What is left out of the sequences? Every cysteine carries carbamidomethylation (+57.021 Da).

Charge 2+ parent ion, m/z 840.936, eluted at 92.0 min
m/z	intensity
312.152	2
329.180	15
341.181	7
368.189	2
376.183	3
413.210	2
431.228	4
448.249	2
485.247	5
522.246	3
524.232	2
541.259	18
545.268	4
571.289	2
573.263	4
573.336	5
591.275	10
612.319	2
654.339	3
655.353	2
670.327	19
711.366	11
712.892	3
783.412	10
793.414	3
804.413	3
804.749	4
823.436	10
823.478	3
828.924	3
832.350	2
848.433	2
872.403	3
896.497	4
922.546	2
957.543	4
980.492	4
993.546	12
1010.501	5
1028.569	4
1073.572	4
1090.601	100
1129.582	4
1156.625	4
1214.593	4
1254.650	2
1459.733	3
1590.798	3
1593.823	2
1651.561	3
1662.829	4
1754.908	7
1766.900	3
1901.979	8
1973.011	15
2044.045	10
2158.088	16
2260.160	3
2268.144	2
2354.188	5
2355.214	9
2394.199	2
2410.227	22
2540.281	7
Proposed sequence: TNLFDPPIIGQYFR
Conf.: 99%
Modified residues: none
Chemical formula: C80H117N19O21
Cleavages seen: 7 of 13
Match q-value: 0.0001
Order taken from the database: T1-L3, F4-D5, G10-Q11, Y12-R14
Annotation: b3-NH3 at 312.152 | b3 at 329.180 | LFD internal at 376.183 | y3 at 485.247 | b5-H2O at 573.263 | b5 at 591.275 | y5 at 670.327 | y6 at 783.412 | y7 at 896.497 | y8 at 993.546 | y9-NH3 at 1073.572 | y9 at 1090.601

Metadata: Cleaved with trypsin. The measurements were made on timsTOF Pro.